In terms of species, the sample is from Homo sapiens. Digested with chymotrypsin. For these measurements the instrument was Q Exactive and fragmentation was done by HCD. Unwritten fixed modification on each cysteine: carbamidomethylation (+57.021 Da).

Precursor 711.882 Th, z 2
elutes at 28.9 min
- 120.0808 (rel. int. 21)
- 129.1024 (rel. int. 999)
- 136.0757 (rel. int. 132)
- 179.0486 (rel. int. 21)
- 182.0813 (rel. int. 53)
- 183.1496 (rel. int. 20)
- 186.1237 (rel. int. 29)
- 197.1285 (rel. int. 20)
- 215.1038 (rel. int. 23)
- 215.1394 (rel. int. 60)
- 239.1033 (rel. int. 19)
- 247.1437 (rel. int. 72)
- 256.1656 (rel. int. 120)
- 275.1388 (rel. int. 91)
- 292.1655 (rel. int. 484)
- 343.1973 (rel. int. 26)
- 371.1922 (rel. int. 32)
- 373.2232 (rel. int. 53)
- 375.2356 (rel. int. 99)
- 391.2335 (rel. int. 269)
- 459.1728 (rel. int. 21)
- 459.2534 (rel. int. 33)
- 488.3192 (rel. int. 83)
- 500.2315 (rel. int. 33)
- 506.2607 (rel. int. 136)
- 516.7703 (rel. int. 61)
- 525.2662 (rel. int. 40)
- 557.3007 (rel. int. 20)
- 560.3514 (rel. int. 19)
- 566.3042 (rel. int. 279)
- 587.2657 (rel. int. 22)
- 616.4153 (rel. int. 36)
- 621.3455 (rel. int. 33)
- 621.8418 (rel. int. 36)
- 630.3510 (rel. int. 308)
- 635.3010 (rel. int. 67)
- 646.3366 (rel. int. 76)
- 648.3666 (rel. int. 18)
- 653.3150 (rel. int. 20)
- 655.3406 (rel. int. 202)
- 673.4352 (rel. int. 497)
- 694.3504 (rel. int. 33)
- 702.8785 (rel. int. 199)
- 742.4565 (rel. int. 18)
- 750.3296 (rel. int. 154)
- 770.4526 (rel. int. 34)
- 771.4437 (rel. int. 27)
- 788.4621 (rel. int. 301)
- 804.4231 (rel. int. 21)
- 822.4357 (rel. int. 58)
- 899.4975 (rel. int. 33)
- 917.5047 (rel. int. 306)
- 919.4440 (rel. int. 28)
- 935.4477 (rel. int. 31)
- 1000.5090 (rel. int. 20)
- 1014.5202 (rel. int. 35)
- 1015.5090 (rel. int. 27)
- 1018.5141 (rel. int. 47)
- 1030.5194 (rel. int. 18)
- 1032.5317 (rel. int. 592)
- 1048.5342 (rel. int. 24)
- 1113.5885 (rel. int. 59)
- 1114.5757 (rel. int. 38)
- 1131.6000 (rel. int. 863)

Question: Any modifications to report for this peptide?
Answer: Yes, the peptide bears deamidation on N6.

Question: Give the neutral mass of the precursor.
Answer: First m/z − 1.00728, then × 2: 1421.749 Da.

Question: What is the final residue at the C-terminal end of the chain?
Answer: Leucine or isoleucine (L/I)

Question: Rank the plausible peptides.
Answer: YKVDEN(deam)GKISRL
Conf.: almost certain

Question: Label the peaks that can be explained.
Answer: 136.0757: Y immonium | 186.1237: internal GK | 215.1038: internal VD | 275.1388: b2-NH3 | 292.1655: b2 | 343.1973: internal KVD | 373.2232: b3-H2O | 375.2356: y3 | 391.2335: b3 | 459.1728: internal VDEN(deam) | 459.2534: y8(2+) | 488.3192: y4 | 506.2607: b4 | 516.7703: y9(2+) | 557.3007: y10-H2O(2+) | 566.3042: y10(2+) | 616.4153: y5 | 621.3455: y11-H2O(2+) | 621.8418: y11-NH3(2+) | 630.3510: y11(2+) | 635.3010: b5 | 646.3366: b11(2+) | 673.4352: y6 | 702.8785: p-H2O(2+) | 750.3296: b6 | 770.4526: y7-H2O | 788.4621: y7 | 899.4975: y8-H2O | 917.5047: y8 | 935.4477: b8 | 1014.5202: y9-H2O | 1015.5090: y9-NH3 | 1030.5194: b9-H2O | 1032.5317: y9 | 1048.5342: b9 | 1113.5885: y10-H2O | 1114.5757: y10-NH3 | 1131.6000: y10

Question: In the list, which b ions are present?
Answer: b2, b3, b4, b5, b6, b8, b9 and b11.

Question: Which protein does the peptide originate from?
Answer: Ubiquitin-ribosomal protein eS31 fusion protein (RPS27A, P62979), residues 106 to 117.

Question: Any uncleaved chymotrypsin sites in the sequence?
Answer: The chain stayed uncut after Y1, which makes 1.

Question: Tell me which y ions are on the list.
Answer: y3, y4, y5, y6, y7, y8, y9, y10 and y11.